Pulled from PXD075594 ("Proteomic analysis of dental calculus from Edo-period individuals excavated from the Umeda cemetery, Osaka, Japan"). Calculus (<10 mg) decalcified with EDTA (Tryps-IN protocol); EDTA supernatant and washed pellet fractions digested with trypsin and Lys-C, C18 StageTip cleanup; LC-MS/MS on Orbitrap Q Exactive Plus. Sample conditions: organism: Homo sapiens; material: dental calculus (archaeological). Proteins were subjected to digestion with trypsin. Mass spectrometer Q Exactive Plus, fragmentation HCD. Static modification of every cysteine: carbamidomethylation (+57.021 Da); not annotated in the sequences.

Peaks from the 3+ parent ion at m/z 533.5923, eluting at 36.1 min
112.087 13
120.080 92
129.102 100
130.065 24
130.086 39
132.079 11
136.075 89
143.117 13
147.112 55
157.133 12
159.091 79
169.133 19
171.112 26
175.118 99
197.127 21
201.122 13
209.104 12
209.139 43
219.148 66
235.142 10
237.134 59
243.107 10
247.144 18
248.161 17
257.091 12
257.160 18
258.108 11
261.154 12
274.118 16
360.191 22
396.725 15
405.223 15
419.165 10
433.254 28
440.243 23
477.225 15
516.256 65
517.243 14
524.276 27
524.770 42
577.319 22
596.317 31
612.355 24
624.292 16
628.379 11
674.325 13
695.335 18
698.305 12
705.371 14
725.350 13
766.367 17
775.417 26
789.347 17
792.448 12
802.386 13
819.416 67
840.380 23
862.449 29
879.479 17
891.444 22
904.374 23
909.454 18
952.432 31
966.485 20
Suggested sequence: HVPVYVDDSM(ox)VGHK (prob. 0.99)
PTMs: oxidation on M10
Molecular formula: C70H107N19O22S
Calculated mass: 1597.7559 Da
Explained intensity: 32%
Backbone bonds with an ion: 7 of 13
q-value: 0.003
Precursor neutral mass: 1597.755 Da
Residues whose order the peaks leave open: H1-V2, P3-V4, S9-H13
Matched peaks:
112.087 13 unknown
120.080 92 unknown
129.102 100 y1-18
130.065 24 unknown
130.086 39 y1-17
132.079 11 unknown
136.075 89 Y immonium
143.117 13 unknown
147.112 55 y1
157.133 12 unknown
159.091 79 unknown
169.133 19 unknown
171.112 26 unknown
175.118 99 unknown
197.127 21 unknown
201.122 13 unknown
209.104 12 unknown
209.139 43 a2
219.148 66 unknown
235.142 10 unknown
237.134 59 b2
243.107 10 unknown
247.144 18 unknown
248.161 17 unknown
257.091 12 unknown
257.160 18 unknown
258.108 11 unknown
261.154 12 unknown
274.118 16 unknown
360.191 22 int(PVY)
396.725 15 unknown
405.223 15 unknown
419.165 10 unknown
433.254 28 b4
440.243 23 unknown
477.225 15 unknown
516.256 65 unknown
517.243 14 unknown
524.276 27 unknown
524.770 42 unknown
577.319 22 unknown
596.317 31 b5
612.355 24 unknown
624.292 16 y11-18^2
628.379 11 unknown
674.325 13 y6
695.335 18 unknown
698.305 12 unknown
705.371 14 unknown
725.350 13 y7-64
766.367 17 unknown
775.417 26 unknown
789.347 17 y7
792.448 12 unknown
802.386 13 unknown
819.416 67 unknown
840.380 23 y8-64
862.449 29 unknown
879.479 17 unknown
891.444 22 unknown
904.374 23 y8
909.454 18 unknown
952.432 31 unknown
966.485 20 unknown